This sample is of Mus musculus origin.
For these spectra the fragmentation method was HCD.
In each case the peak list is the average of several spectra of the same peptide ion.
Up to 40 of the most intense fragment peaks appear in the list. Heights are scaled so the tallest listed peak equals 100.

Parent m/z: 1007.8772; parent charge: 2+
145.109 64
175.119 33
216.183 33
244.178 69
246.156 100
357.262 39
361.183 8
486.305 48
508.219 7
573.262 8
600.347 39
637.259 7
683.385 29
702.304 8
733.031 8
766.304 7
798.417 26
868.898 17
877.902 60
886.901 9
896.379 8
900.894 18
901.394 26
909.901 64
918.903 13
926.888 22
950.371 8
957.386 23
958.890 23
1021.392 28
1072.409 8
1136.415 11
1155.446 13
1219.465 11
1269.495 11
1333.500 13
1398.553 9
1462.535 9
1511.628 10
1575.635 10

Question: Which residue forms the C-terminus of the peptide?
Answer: It is arginine (R).

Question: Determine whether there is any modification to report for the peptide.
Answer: Yes, record an iTRAQ 4-plex tag on the N-terminus, phosphorylation on T5, phosphorylation on S8 and oxidation on M12.

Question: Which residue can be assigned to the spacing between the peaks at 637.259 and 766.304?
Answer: Peak-to-peak difference 129.045; matches glutamate (E), residue mass 129.043.

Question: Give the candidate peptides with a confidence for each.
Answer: [iTRAQ4plex]-VIENT[Phospho]DGS[Phospho]EEEM[Oxidation]DAR
Est. probability: 0.99

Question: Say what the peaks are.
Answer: 246.156 [y(2)]; 244.178 [b(1)]; 145.109 [tag ion]; 486.305 [b(3)]; 357.262 [b(2)]; 600.347 [b(4)]; 175.119 [y(1)]; 216.183 [a(1)]; 683.385 [b(5)-H3PO4]; 1021.392 [y(9)-H3PO4]; 798.417 [b(6)-H3PO4]; 958.890 [prec-H3PO4²⁺]; 1136.415 [y(10)-H3PO4]; 361.183 [y(3)]; 573.262 [y(5)-CH4SO]; 702.304 [y(6)-CH4SO]; 637.259 [y(5)]; 766.304 [y(6)]; 508.219 [y(4)]

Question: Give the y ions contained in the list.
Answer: y1, y2, y3, y4, y5 and y6.

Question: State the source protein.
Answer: Myosin-11 (Myh11, O08638), residues 1947 to 1961.